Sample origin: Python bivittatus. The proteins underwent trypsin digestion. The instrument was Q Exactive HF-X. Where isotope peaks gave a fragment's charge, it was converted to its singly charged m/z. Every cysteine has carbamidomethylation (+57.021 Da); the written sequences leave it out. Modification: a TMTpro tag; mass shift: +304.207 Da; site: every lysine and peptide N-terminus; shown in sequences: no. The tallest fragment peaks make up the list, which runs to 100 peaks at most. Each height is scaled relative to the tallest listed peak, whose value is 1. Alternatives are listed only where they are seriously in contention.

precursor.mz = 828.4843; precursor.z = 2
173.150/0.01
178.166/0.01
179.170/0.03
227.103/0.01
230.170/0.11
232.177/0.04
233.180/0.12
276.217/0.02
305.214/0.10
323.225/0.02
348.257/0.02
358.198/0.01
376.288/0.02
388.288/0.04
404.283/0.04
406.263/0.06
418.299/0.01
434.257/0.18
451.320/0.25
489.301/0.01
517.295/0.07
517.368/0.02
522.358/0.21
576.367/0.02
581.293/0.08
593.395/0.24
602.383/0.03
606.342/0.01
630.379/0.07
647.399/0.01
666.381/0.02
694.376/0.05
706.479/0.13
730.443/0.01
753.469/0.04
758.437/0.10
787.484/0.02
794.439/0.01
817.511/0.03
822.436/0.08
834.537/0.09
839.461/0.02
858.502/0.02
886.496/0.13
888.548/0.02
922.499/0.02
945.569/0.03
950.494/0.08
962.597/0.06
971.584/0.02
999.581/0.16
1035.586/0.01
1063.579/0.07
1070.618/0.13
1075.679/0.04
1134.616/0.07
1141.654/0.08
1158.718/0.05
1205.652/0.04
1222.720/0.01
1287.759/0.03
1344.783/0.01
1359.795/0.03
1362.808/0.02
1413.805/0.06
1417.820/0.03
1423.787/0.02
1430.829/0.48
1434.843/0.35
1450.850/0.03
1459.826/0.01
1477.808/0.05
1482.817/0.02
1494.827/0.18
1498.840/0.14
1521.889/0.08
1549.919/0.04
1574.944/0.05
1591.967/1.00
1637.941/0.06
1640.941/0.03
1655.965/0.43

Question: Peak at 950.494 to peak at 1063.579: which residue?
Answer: The residue matching the gap of 113.085 is leucine or isoleucine (L/I), residue mass 113.084.

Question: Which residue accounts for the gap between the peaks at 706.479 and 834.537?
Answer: Between the peaks lies a gap of 128.058, matching glutamine (Q), for which the residue mass is 128.059.

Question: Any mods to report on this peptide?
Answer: Yes. To be listed: oxidation on M2.

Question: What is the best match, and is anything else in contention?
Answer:
#1 EM(+15.99)LQQLAAK (prob. 99%)

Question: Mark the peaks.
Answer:
451.320,y1
522.358,y2
593.395,y3
706.479,y4
834.537,y5
962.597,y6
1075.679,y7
1222.720,y8
434.257,b1
581.293,b2
694.376,b3
822.436,b4
950.494,b5
1063.579,b6
1134.616,b7
1205.652,b8
576.367,y3-NH3
817.511,y5-NH3
945.569,y6-NH3
1158.718,y8-CH4SO
517.295,b2-CH4SO
630.379,b3-CH4SO
758.437,b4-CH4SO
886.496,b5-CH4SO
999.581,b6-CH4SO
1070.618,b7-CH4SO
1141.654,b8-CH4SO
406.263,a1
666.381,a3
794.439,a4
922.499,a5
1035.586,a6
1655.965,p
305.214,tag ion

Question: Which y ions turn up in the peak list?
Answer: y1, y2, y3, y4, y5, y6, y7 and y8.

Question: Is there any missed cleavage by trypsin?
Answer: Count: 0.

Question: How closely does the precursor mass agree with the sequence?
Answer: The error is -2.0 ppm relative to the theoretical m/z of 828.4859.